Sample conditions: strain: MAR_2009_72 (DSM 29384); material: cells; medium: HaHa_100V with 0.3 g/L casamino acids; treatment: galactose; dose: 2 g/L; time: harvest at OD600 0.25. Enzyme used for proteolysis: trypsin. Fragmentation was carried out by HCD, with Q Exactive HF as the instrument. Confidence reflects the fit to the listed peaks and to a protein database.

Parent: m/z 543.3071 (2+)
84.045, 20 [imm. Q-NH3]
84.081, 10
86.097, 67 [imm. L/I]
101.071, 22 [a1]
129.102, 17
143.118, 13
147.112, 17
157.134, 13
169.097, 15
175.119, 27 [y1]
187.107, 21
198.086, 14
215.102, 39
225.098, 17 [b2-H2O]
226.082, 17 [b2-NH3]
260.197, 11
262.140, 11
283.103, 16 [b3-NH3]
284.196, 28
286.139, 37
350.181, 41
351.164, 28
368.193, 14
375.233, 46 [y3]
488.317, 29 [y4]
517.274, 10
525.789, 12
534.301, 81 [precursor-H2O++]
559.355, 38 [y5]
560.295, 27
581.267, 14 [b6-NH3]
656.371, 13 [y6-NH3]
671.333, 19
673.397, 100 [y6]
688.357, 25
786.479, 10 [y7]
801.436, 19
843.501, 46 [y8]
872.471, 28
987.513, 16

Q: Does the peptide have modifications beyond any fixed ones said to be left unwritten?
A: Negative.

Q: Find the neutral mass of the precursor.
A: By the relation M = (m/z − 1.00728) × 2, M is 1084.600 Da.

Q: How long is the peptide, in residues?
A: It contains 10 residues.

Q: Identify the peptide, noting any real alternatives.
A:
* QNGINAITVR: 0.99

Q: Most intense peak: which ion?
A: The peak at m/z 673.397 is y6: the last 6 residues (NAITVR), charge 1+.